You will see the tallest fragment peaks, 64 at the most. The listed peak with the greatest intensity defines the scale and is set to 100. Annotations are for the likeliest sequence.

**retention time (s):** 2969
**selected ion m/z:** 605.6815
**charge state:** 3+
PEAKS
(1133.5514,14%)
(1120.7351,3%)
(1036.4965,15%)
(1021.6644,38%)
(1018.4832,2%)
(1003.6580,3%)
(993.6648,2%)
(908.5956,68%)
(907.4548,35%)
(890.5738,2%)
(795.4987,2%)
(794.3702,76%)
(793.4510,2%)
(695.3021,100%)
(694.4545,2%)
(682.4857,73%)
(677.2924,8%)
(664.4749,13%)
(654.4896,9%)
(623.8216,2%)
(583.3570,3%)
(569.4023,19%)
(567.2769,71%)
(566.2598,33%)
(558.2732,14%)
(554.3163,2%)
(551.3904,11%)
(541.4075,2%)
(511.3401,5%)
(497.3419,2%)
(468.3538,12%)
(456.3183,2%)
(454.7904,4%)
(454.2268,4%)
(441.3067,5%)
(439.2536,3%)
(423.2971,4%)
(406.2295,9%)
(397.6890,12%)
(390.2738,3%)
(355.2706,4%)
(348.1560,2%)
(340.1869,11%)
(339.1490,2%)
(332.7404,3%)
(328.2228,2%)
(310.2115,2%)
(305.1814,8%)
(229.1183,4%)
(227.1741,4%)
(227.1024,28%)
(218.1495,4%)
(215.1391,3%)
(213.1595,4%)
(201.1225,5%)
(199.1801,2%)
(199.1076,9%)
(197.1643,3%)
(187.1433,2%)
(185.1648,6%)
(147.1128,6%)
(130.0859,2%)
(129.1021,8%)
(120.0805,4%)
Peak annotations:
147.1128 → y1 +K
218.1495 → y2 +A
305.1814 → y3 +S
406.2295 → y4 +T
566.2598 → y5 +C[Carbamidomethyl]
695.3021 → y6 +E
348.1560 → y6++
794.3702 → y7 +V
397.6890 → y7++
907.4548 → y8 +L
454.2268 → y8++
1036.4965 → y9 +E
1133.5514 → y10 +P
567.2769 → y10++
623.8216 → y11++ +L
355.2706 → b3 +KLL
468.3538 → b4 +I
569.4023 → b5 +T
682.4857 → b6 +L
390.2738 → b7++ +P
454.7904 → b8++ +E
1021.6644 → b9 +L
511.3401 → b9++
1120.7351 → b10 +V
129.1021 → y1-H2O
130.0859 → y1-NH3
201.1225 → y2-NH3
677.2924 → y6-H2O
339.1490 → y6-H2O++
1018.4832 → y9-H2O
558.2732 → y10-H2O++
551.3904 → b5-H2O
664.4749 → b6-H2O
332.7404 → b6-H2O++
890.5738 → b8-H2O
1003.6580 → b9-H2O
541.4075 → a5
654.4896 → a6
993.6648 → a9
185.1648 → int LV-CO
187.1433 → int IT-CO
199.1076 → int PE-CO
199.1801 → int LL-CO
213.1595 → int LV
215.1391 → int IT
227.1024 → int PE
227.1741 → int LL
229.1183 → int VE
310.2115 → int LIT-H2O
328.2228 → int LIT
340.1869 → int LPE
439.2536 → int PELV
441.3067 → int LLIT
Candidates: {"KLLITLPELVEC[Carbamidomethyl]TSAK": "almost certain"}
Modifications: carbamidomethylation on C12
Calculated monoisotopic mass: 1814.0223 Da
Precursor mass error: +0.2 ppm
Explained intensity: 88%
Neutral mass: 1814.023 Da
Order not fixed by the main ion series: K1-L3

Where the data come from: Sample conditions: run type: standard. Frag. method: HCD. The peptides are synthetic standards.